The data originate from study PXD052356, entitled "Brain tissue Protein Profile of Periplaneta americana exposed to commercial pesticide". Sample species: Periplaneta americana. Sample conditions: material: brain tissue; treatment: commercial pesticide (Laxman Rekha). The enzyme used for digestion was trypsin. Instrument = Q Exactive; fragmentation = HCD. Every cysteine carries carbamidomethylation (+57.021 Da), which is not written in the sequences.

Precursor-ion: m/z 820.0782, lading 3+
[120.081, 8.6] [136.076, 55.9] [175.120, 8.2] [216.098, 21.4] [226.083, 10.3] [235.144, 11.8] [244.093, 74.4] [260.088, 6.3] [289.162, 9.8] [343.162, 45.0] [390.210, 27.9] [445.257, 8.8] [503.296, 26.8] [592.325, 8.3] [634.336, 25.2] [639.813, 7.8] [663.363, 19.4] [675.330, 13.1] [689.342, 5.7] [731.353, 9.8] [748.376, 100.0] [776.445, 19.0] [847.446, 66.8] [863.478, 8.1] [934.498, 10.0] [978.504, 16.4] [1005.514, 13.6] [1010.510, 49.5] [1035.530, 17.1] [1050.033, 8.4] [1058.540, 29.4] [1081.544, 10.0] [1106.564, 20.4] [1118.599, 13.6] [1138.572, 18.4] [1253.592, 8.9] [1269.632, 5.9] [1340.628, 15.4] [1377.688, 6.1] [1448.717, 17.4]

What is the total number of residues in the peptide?
22 residues in total.

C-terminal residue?
Arginine, written R.

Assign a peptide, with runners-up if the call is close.
NEVPPHIFAISDGAYVNMLTNR (secure)

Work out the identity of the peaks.
175.120 [y1]; 289.162 [y2]; 390.210 [y3]; 503.296 [y4]; 634.336 [y5]; 748.376 [y6]; 847.446 [y7]; 1010.510 [y8]; 1081.544 [y9]; 1138.572 [y10]; 1253.592 [y11]; 1340.628 [y12]; 1058.540 [y19(2+)]; 244.093 [b2]; 343.162 [b3]; 1005.514 [b9]; 1118.599 [b10]; 1377.688 [b13]; 689.342 [b13(2+)]; 1448.717 [b14]; 731.353 [y6-NH3]; 1050.033 [y19-NH3(2+)]; 226.083 [b2-H2O]; 216.098 [a2]; 260.088 [int(SDG)]; 445.257 [int(PPHI)]; 592.325 [int(PPHIF)]; 663.363 [int(PPHIFA)]; 120.081 [Imm-F]; 136.076 [Imm-Y]